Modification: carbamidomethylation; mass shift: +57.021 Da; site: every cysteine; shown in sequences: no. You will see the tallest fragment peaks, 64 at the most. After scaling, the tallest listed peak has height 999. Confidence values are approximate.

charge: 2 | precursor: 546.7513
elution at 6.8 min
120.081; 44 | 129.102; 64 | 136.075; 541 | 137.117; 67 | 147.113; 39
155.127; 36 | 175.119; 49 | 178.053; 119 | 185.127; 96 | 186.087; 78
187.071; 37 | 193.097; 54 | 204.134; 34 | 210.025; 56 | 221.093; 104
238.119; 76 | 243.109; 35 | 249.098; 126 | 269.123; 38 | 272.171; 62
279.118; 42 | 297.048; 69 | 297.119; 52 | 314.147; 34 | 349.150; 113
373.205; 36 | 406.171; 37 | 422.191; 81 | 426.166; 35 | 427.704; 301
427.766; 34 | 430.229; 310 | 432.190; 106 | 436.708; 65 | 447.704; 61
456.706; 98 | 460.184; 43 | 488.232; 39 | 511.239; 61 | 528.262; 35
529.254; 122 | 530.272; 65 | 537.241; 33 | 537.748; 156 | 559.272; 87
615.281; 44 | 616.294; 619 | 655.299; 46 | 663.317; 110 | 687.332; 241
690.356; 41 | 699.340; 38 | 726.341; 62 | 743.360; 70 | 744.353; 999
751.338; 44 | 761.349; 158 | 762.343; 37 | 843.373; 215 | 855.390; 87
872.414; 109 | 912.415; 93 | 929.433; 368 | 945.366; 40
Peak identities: immonium Y = 136.075, y1 = 185.127, internal GQ = 186.087, internal GE = 187.071, a2 = 193.097, b2 = 221.093, internal GQG = 243.109, internal GQGA = 314.147, b3 = 349.150, y3 = 373.205, b4 = 406.171, y9-18^2 = 427.704, y4 = 430.229, y9^2 = 436.708, y10-17^2 = 456.706, b5-17 = 460.184, parent-18^2 = 537.748, y5 = 559.272, y6 = 616.294, y7 = 687.332, y8-18 = 726.341, y8 = 744.353, y9-17 = 855.390, y9 = 872.414, y10-17 = 912.415, y10 = 929.433
Peptide call: YGQGAGEGSTR[+10.0083]
Probability correct: 99%
Elemental formula: C37[13C]6H67N11[15N]4O18
Calculated monoisotopic mass: 1091.4871 Da
Precursor mass error: +0.8 ppm
Explained intensity: 66%
Bonds covered: 9 of 10
Protein match: 182 kDa tankyrase-1-binding protein (TNKS1BP1, Q9C0C2)
Protein's organism: Homo sapiens

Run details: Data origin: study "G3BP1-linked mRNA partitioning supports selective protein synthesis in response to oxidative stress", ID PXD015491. Source species: Homo sapiens. Experimental condition: strain: PC-3; material: cells; extract: streptavidin pull-down of APEX-biotinylated proteins; silac mix: light empty-vector APEX control and heavy APEX-G3BP1. Proteins were digested with trypsin. MS/MS on Orbitrap Fusion Lumos, fragmentation by HCD.